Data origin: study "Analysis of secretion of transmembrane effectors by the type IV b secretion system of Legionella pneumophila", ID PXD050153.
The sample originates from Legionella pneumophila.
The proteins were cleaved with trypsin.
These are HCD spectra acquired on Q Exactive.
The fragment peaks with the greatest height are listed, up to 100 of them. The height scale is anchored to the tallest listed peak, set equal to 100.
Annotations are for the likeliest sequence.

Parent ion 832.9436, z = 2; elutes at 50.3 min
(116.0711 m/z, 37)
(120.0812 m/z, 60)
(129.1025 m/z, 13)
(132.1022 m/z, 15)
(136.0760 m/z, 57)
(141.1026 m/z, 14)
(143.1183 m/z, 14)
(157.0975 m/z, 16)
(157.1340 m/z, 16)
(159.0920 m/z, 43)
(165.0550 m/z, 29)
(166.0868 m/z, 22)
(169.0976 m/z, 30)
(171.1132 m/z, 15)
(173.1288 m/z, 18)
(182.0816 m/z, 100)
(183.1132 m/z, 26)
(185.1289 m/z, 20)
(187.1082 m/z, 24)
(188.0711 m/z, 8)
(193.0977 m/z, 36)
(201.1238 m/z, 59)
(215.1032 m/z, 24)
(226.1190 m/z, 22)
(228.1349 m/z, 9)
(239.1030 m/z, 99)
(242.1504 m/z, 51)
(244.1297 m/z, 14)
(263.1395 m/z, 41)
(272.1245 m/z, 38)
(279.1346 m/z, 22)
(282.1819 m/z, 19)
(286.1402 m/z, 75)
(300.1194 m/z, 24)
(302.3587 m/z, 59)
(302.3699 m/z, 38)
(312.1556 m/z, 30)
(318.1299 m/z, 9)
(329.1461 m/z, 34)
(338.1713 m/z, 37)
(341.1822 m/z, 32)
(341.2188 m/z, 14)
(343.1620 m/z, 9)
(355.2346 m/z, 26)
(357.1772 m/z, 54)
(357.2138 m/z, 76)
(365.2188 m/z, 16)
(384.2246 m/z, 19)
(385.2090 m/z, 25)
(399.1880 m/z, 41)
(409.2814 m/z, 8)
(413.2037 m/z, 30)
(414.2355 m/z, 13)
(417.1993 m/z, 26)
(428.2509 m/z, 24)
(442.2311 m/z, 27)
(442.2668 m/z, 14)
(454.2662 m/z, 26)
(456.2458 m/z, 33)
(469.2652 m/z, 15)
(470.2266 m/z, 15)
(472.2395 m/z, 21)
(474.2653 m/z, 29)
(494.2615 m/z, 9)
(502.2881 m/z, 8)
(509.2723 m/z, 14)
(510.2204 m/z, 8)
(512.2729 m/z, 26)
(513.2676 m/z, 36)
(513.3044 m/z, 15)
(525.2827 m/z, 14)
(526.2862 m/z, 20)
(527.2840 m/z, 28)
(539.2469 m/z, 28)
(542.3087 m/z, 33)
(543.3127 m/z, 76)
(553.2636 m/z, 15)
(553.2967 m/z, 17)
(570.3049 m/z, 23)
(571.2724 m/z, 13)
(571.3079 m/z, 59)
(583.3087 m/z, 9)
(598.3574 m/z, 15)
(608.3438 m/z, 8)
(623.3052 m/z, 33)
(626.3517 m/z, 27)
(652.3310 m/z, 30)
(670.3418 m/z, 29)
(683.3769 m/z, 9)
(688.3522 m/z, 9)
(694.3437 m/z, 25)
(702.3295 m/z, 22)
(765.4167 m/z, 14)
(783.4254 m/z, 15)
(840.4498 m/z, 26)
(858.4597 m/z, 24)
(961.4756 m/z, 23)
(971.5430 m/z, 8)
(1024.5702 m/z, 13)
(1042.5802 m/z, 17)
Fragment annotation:
- y_1, 182.0816
- y_2, 239.1030
- int. LGD, 286.1402
- b_2, 201.1238
- Y immonium, 136.0760
- int. ALGD, 357.1772
- int. AIG, 242.1504
- b_4-H2O, 399.1880
- int. GDV, 272.1245
- y_3, 338.1713
- int. GDVG, 329.1461
- y_6, 623.3052
- b_3-H2O, 312.1556
- b_7-H2O, 670.3418
- b_2-H2O, 183.1132
- int. AIGL, 355.2346
- b_5-H2O, 512.2729
- b_9-H2O, 840.4498
- b_4, 417.1993
- int. LGDV, 385.2090
- y_7, 694.3437
- int. TES-H2O, 300.1194
- b_9, 858.4597
- a_2, 173.1288
- b_11, 1042.5802
- b_8-H2O, 783.4254
- b_11-H2O, 1024.5702
- int. TES, 318.1299
- b_7, 688.3522
- b_10, 971.5430
- y_5, 510.2204
Rank 1: VTESISAIGLALGDVGY (very strong, 99%)
Modifications: none | Elemental formula: C74H121N17O26 | Calculated mass: 1663.8669 Da | Mass error: +3.5 ppm | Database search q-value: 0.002 | Peptide ends: one end was not made by the enzyme